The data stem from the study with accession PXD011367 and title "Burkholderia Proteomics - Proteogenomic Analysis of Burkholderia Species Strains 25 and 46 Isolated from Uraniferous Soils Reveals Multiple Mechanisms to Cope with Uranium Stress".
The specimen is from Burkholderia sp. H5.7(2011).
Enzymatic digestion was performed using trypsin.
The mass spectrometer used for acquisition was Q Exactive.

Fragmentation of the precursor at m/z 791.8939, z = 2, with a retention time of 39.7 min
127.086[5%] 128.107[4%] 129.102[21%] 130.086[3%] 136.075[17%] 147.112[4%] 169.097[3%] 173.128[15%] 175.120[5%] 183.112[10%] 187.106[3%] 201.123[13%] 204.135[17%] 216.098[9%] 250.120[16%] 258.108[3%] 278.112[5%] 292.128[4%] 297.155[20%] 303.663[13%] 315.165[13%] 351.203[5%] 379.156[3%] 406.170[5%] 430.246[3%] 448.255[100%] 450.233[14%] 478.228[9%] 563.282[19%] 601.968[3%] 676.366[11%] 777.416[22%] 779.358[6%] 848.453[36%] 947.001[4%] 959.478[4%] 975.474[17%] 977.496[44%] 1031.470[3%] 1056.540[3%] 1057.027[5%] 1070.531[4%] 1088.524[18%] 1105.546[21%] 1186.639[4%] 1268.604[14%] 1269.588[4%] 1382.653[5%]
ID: VTNYQEATIDPFGK
Match confidence: 99%
Modifications: none | Matched intensity: 85% | Bond coverage: 12 of 13 | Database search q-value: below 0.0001 | Neutral mass: 1581.773 Da
Identified fragments: 147.112 is y(1) | 204.135 is y(2) | 351.203 is y(3) | 448.255 is y(4) | 563.282 is y(5) | 676.366 is y(6) | 777.416 is y(7) | 848.453 is y(8) | 977.496 is y(9) | 1105.546 is y(10) | 1268.604 is y(11) | 1382.653 is y(12) | 201.123 is b(2) | 315.165 is b(3) | 478.228 is b(4) | 129.102 is y(1)-H2O | 130.086 is y(1)-NH3 | 187.106 is y(2)-NH3 | 430.246 is y(4)-H2O | 959.478 is y(9)-H2O | 1088.524 is y(10)-NH3 | 183.112 is b(2)-H2O | 297.155 is b(3)-H2O | 173.128 is a(2) | 450.233 is a(4) | 216.098 is internal TN | 250.120 is internal NY-CO | 258.108 is internal QE | 278.112 is internal NY | 292.128 is internal YQ | 406.170 is internal NYQ | 136.075 is immonium Y